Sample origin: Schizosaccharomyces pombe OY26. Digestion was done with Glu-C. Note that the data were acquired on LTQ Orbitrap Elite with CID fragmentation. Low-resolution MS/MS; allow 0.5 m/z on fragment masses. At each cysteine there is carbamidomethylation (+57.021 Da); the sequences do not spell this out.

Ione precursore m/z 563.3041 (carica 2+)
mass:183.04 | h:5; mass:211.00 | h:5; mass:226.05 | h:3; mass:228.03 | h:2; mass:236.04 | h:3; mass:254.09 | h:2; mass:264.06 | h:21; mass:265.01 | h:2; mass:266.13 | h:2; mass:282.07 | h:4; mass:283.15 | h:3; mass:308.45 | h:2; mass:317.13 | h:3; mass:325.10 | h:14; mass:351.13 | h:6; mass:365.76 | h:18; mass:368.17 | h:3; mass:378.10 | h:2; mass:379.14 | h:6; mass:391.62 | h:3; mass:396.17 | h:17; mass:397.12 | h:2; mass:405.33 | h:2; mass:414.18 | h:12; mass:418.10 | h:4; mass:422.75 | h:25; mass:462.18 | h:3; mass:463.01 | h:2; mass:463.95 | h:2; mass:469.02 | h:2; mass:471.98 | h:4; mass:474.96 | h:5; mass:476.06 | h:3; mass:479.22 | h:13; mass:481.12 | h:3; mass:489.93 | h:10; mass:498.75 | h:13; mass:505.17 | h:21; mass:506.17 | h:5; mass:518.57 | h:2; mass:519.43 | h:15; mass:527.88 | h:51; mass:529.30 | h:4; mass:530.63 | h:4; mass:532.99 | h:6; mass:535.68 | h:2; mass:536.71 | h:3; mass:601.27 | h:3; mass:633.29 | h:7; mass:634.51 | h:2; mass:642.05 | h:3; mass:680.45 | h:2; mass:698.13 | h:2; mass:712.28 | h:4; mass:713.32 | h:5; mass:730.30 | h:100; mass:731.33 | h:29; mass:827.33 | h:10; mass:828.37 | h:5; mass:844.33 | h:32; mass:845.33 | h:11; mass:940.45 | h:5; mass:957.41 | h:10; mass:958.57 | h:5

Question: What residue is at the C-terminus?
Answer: Glutamate, E.

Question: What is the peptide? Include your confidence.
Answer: APLNPKSNRE (0.99)

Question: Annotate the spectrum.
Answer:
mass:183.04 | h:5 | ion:n/a; mass:211.00 | h:5 | ion:n/a; mass:226.05 | h:3 | ion:n/a; mass:228.03 | h:2 | ion:n/a; mass:236.04 | h:3 | ion:n/a; mass:254.09 | h:2 | ion:a(3)+; mass:264.06 | h:21 | ion:b(3)-H2O+; mass:265.01 | h:2 | ion:n/a; mass:266.13 | h:2 | ion:n/a; mass:282.07 | h:4 | ion:b(3)+; mass:283.15 | h:3 | ion:n/a; mass:308.45 | h:2 | ion:n/a; mass:317.13 | h:3 | ion:y(5)++; mass:325.10 | h:14 | ion:n/a; mass:351.13 | h:6 | ion:n/a; mass:365.76 | h:18 | ion:y(6)++; mass:368.17 | h:3 | ion:a(4)+; mass:378.10 | h:2 | ion:b(4)-H2O+; mass:379.14 | h:6 | ion:b(4)-NH3+; mass:391.62 | h:3 | ion:n/a; mass:396.17 | h:17 | ion:b(4)+; mass:397.12 | h:2 | ion:b(4)+ isotope; mass:405.33 | h:2 | ion:n/a; mass:414.18 | h:12 | ion:n/a; mass:418.10 | h:4 | ion:y(3)+; mass:422.75 | h:25 | ion:y(7)++; mass:462.18 | h:3 | ion:n/a; mass:463.01 | h:2 | ion:n/a; mass:463.95 | h:2 | ion:n/a; mass:469.02 | h:2 | ion:n/a; mass:471.98 | h:4 | ion:n/a; mass:474.96 | h:5 | ion:n/a; mass:476.06 | h:3 | ion:n/a; mass:479.22 | h:13 | ion:y(8)++; mass:481.12 | h:3 | ion:n/a; mass:489.93 | h:10 | ion:b(9)++; mass:498.75 | h:13 | ion:n/a; mass:505.17 | h:21 | ion:y(4)+; mass:506.17 | h:5 | ion:y(4)+ isotope; mass:518.57 | h:2 | ion:n/a; mass:519.43 | h:15 | ion:n/a; mass:527.88 | h:51 | ion:y(9)++; mass:529.30 | h:4 | ion:n/a; mass:530.63 | h:4 | ion:n/a; mass:532.99 | h:6 | ion:n/a; mass:535.68 | h:2 | ion:n/a; mass:536.71 | h:3 | ion:n/a; mass:601.27 | h:3 | ion:n/a; mass:633.29 | h:7 | ion:y(5)+; mass:634.51 | h:2 | ion:n/a; mass:642.05 | h:3 | ion:n/a; mass:680.45 | h:2 | ion:n/a; mass:698.13 | h:2 | ion:n/a; mass:712.28 | h:4 | ion:y(6)-H2O+; mass:713.32 | h:5 | ion:y(6)-NH3+; mass:730.30 | h:100 | ion:y(6)+; mass:731.33 | h:29 | ion:y(6)+ isotope; mass:827.33 | h:10 | ion:y(7)-NH3+; mass:828.37 | h:5 | ion:y(7)-NH3+ isotope; mass:844.33 | h:32 | ion:y(7)+; mass:845.33 | h:11 | ion:y(7)+ isotope; mass:940.45 | h:5 | ion:y(8)-NH3+; mass:957.41 | h:10 | ion:y(8)+; mass:958.57 | h:5 | ion:y(8)+ isotope